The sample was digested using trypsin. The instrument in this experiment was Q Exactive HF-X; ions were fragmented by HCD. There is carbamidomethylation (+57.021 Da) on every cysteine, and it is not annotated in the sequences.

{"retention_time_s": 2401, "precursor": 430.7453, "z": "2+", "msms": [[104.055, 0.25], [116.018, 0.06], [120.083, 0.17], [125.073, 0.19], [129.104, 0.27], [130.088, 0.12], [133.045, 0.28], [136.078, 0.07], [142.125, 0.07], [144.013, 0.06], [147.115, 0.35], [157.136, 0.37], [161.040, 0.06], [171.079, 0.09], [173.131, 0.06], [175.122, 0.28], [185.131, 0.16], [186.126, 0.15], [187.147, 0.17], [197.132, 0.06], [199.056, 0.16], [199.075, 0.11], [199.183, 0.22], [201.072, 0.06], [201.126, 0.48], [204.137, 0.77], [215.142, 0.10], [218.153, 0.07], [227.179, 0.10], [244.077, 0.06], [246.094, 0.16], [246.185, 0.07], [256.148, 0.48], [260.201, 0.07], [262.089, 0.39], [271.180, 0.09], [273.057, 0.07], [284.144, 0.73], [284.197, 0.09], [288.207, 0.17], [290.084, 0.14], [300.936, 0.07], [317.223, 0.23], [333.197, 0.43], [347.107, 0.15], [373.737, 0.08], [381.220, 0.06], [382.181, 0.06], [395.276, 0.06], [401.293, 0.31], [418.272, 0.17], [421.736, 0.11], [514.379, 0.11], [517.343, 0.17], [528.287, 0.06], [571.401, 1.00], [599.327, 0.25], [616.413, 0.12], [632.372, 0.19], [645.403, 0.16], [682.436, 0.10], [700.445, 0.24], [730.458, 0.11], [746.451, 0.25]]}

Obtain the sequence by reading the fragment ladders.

The neutral mass calculated from the precursor m/z 430.7453 and charge 2+ is 859.476 Da.

The y-ion series, read from the C-terminus, with a start of 19.018 (water plus a proton):
y1 175.122: +156.104 = R
y2 288.207: +113.085 = L/I
y3 401.293: +113.086 = L/I
y4 514.379: +113.086 = L/I
y5 571.401: +57.022 = G
y6 700.445: +129.044 = E
Between the last y ion and the whole peptide (MH+): 160.04 = C(+57.02)

The b-ion series, read from the N-terminus, with a start of 1.007 (one proton):
b2 290.084: +289.077 = possibly C(+57.02) + E (order not shown)
b3 347.107: +57.023 = G

The peptide that matches is CEGLIIR, with a calculated mass of 859.459 Da. Telling L from I takes more than these masses.

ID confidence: strong
Marked peaks: a1 at 133.045; y1 at 175.122; a2 at 262.089; y2-NH3 at 271.180; y2 at 288.207; b2 at 290.084; b3 at 347.107; y3 at 401.293; precursor-H2O++ at 421.736; y4 at 514.379; y5 at 571.401; y6-H2O at 682.436; y6 at 700.445
Probably mixed in: MNVVTLGK (2+, m/z 431.25): y1 at 147.115; y2 at 204.137; b2 at 246.094; y3 at 317.223; y4 at 418.272; y5 at 517.343; y6 at 616.413; y7 at 730.458